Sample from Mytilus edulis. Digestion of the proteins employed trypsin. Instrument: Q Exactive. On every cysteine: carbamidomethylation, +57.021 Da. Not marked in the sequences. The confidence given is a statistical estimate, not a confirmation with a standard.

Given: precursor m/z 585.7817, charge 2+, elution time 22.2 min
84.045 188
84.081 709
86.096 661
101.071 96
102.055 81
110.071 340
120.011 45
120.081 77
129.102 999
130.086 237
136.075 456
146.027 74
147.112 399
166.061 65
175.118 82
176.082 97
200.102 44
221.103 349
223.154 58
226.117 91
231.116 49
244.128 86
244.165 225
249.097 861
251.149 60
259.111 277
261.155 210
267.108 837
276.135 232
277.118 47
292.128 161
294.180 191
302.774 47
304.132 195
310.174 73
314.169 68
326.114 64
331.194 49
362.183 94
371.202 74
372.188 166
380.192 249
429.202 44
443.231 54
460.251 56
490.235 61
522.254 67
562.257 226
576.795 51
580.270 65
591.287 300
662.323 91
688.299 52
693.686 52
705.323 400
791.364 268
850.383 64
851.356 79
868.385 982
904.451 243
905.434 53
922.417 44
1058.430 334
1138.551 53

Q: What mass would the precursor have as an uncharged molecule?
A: It comes to 1169.549 Da, via (m/z − 1.00728) × 2.

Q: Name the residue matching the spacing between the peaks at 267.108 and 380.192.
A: It works out to 113.084, which fits leucine or isoleucine (L/I) (residue mass 113.084).

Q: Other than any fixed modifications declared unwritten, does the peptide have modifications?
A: No modification to report.

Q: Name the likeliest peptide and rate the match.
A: EHIEAMAQNK
Confidence: 99%

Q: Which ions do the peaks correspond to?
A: immonium E-H2O 84.045; immonium K-NH3 84.081; immonium L/I 86.096; immonium Q 101.071; a(1) 102.055; immonium H 110.071; y(1)-H2O 129.102; y(1)-NH3 130.086; y(1) 147.112; int. AQ 200.102; int. HI-CO 223.154; y(2)-NH3 244.128; b(2)-H2O 249.097; int. HI 251.149; y(2) 261.155; b(2) 267.108; int. IEA 314.169; b(3)-H2O 362.183; y(3)-H2O 371.202; y(3)-NH3 372.188; b(3) 380.192; y(4) 460.251; b(5)-H2O 562.257; b(5) 580.270; y(5) 591.287; y(6) 662.323; y(7) 791.364; y(8) 904.451

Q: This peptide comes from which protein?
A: Beta-hexosaminidase (MEDL_60357, A0A8S3UT24), residues 192 to 201.

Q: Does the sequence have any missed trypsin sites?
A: No missed sites.

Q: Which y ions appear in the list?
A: y1, y2, y4, y5, y6, y7 and y8.